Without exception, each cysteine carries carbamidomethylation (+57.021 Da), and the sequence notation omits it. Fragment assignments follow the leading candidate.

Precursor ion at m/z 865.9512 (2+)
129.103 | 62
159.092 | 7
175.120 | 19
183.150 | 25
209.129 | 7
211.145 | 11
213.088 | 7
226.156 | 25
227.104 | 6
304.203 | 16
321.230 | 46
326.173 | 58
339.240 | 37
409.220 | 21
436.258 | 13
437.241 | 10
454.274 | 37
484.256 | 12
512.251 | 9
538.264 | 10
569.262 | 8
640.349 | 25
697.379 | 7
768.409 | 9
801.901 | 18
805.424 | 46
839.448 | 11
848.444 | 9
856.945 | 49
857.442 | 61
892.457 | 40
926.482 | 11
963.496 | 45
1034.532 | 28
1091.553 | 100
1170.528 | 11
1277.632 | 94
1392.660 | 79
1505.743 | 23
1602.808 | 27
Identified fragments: y1 at 175.120; y3 at 409.220; y4 at 538.264; y7 at 805.424; y8 at 892.457; y9 at 963.496; y10 at 1034.532; y11 at 1091.553; y12 at 1277.632; y13 at 1392.660; y14 at 1505.743; y15 at 1602.808; y15(2+) at 801.901; b2 at 226.156; b3 at 339.240; b4 at 454.274; b5 at 640.349; b7 at 768.409; b8 at 839.448; b9 at 926.482; b2-NH3 at 209.129; b3-H2O at 321.230; b4-H2O at 436.258; b4-NH3 at 437.241; p-H2O(2+) at 856.945; p-NH3(2+) at 857.442; internal-PI-CO at 183.150; internal-PI at 211.145; internal-PID at 326.173; internal-PIDW at 512.251; Imm-W at 159.092
Candidates:
#1 KPIDWGAASPAVQ(+0.98)SFR [very strong]
Modified residues: deamidation on Q13 | Elemental formula: C79H119N21O23 | Monoisotopic mass: 1729.8788 Da | From protein: Gamma-crystallin S (CRYGS, P22914) | Protein positions: 159-174

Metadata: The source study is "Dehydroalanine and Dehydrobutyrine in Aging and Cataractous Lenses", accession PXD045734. Taxonomy: Homo sapiens. Sample conditions: material: lens fiber cells; extract: urea-insoluble fraction. Digestion of the proteins employed trypsin. Spectra were recorded on Q Exactive using HCD fragmentation.